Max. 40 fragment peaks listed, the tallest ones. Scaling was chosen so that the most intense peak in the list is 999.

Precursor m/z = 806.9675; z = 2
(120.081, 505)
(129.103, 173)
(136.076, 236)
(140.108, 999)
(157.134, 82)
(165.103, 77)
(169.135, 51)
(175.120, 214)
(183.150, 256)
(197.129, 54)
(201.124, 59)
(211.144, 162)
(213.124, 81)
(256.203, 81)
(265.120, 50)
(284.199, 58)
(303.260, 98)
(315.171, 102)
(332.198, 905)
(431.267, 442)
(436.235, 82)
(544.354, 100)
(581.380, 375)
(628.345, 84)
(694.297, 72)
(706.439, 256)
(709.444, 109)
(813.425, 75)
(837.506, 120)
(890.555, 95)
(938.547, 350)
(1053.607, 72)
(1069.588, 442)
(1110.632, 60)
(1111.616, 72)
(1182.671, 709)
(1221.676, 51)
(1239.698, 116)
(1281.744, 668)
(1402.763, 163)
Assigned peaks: 581.380 [y_5], 709.444 [y_6 +Q], 837.506 [y_7 +Q], 938.547 [y_8 +T], 1069.588 [y_9 +M], 1182.671 [y_10 +L], 1281.744 [y_11 +V], 332.198 [b_2 +FK(+56.03)], 431.267 [b_3 +V], 544.354 [b_4 +L], 315.171 [b_2-17], 1111.616 [b_9-18], 169.135 [int(PV-28)], 197.129 [int(PV)], 256.203 [int(K(+56.03)V-28)], 284.199 [int(K(+56.03)V)], 120.081 [Imm-F]
Ranked matches: {"FK(+56.03)VLMTQQPRPVL": 0.90}
Chemical formula: C75H125N19O18S
Monoisotopic mass: 1611.9171 Da
Bonds covered: 7 of 12
Neutral mass: 1611.920 Da
Residues whose order the peaks leave open: F1-K2, P9-L13

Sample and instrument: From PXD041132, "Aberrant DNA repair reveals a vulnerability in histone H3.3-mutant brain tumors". Species sampled: Homo sapiens. Conditions of this sample: strain: U2OS; material: cells (histone gel bands from total extract). The protein sample was treated with trypsin for digestion. Instrument = Q Exactive HF; fragmentation = HCD.